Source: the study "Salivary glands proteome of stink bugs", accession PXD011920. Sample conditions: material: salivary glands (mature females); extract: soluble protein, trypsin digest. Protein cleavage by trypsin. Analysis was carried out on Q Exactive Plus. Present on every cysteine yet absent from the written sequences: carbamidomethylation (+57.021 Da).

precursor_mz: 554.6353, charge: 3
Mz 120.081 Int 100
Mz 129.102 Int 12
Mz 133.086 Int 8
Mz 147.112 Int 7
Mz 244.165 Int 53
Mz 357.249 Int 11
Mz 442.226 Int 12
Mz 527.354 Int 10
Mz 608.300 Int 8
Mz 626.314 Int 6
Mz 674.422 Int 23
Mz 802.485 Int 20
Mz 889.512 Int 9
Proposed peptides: {"QVDVPSFSGAFGILPK": "confident"}
Modifications: none | Formula: C78H120N18O22 | Calculated mass: 1660.8825 Da | Backbone bonds with an ion: 9 of 15 | Residues whose order the peaks leave open: Q1-V4, P5-S6, G9-A10, G12-I13
Identified fragments:
120.08 → F immonium
129.10 → y1-H2O
147.11 → y1
244.17 → y2
357.25 → y3
442.23 → b4
527.35 → y5
608.30 → b6-H2O
626.31 → b6
674.42 → y6
802.49 → y8
889.51 → y9